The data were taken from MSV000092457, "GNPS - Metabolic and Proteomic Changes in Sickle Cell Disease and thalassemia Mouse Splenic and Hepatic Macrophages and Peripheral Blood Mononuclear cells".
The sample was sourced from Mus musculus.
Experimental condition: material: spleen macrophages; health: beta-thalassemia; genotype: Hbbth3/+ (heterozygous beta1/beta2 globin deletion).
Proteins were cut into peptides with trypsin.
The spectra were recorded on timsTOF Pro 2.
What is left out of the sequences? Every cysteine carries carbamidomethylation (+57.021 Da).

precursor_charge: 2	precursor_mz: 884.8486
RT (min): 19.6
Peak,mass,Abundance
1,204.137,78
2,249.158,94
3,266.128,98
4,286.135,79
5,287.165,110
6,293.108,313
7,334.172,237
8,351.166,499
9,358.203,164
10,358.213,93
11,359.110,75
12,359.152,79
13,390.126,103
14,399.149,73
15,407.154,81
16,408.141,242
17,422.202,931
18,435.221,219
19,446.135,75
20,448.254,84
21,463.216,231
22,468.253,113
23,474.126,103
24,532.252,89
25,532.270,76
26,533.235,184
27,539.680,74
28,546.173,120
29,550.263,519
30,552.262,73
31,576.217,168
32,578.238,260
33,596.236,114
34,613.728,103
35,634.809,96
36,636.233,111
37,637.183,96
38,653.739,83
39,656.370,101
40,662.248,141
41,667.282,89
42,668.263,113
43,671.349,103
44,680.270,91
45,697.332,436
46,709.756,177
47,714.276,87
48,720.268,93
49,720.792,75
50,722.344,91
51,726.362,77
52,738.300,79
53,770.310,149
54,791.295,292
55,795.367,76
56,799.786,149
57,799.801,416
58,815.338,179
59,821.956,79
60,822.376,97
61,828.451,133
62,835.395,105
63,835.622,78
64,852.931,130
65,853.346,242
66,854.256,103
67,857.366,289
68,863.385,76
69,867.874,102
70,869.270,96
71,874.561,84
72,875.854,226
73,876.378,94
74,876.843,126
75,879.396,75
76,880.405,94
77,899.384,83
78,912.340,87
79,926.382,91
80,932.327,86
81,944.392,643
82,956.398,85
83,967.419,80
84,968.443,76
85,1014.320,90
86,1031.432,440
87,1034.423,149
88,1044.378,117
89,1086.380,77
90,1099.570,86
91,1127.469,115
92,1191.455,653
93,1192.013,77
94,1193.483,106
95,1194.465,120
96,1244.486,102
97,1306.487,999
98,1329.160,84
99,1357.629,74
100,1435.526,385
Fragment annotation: y2+ 204.137, y3+ 351.166, y4+ 422.202, y5+ 550.263, y6+ 697.332, y7+ 857.366, y8+ 944.392, y9+ 1031.432, y10+ 1191.455, y10++ 596.236, y11+ 1306.487, y11++ 653.739, y12+ 1435.526, y13++ 799.801, b3+ 334.172, b4+ 463.216, b5+ 578.238, b8+ 912.340, y5-NH3+ 533.235, y8-H2O+ 926.382, y12-NH3++ 709.756, y13-NH3++ 791.295, b6-H2O+ 720.268, a4+ 435.221, precursor-H2O++ 875.854, internal YED-H2O 390.126, internal YED 408.141
Sequence: GLYEDCSSCFQAM(+15.99)GK
Reliability: almost certain
Modified residues: oxidation on M13
Monoisotopic mass: 1767.6902 Da
Mass error: -4.3 ppm
Intensity explained: 54%
Bond coverage: 12 of 14
Taxon: Mus musculus
Observed mass: 1767.683 Da